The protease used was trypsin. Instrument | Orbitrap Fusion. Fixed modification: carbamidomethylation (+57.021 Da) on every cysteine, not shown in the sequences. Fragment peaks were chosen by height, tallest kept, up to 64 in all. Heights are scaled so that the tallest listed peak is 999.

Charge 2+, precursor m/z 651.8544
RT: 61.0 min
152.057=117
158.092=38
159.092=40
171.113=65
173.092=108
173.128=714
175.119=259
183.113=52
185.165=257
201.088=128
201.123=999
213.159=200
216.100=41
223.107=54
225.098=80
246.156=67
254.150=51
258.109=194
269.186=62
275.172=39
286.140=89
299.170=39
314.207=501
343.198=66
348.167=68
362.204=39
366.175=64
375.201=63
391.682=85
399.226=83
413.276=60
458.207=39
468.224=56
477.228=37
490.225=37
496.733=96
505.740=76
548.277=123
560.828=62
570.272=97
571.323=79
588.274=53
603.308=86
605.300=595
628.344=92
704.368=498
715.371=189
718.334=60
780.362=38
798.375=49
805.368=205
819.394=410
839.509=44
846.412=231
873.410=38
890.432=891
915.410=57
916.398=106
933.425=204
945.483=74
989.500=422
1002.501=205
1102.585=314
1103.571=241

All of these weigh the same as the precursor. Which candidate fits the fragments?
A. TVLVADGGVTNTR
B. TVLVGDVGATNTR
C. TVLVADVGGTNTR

The answer is TVLVADVGGTNTR, option C. Matching b and y ions: 9 for A, 7 for B and 11 for C.

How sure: very strong, 99%
Marked peaks: 158.092 -> y1-NH3 | 171.113 -> internal VA | 173.128 -> a2 | 175.119 -> y1 | 183.113 -> b2-H2O | 185.165 -> internal VL-CO | 201.123 -> b2 | 213.159 -> internal VL | 216.100 -> internal TN | 286.140 -> internal VAD | 314.207 -> b3 | 399.226 -> internal LVAD | 413.276 -> b4 | 548.277 -> y5 | 588.274 -> y6-NH3 | 605.300 -> y6 | 704.368 -> y7 | 819.394 -> y8 | 873.410 -> y9-NH3 | 890.432 -> y9 | 989.500 -> y10 | 1102.585 -> y11
Likely co-fragmented peptide: AEGIQSDLDEAR [z=2] - 201.088 -> b2 | 246.156 -> y2 | 258.109 -> b3 | 375.201 -> y3 | 490.225 -> y4 | 603.308 -> y5 | 718.334 -> y6 | 805.368 -> y7 | 933.425 -> y8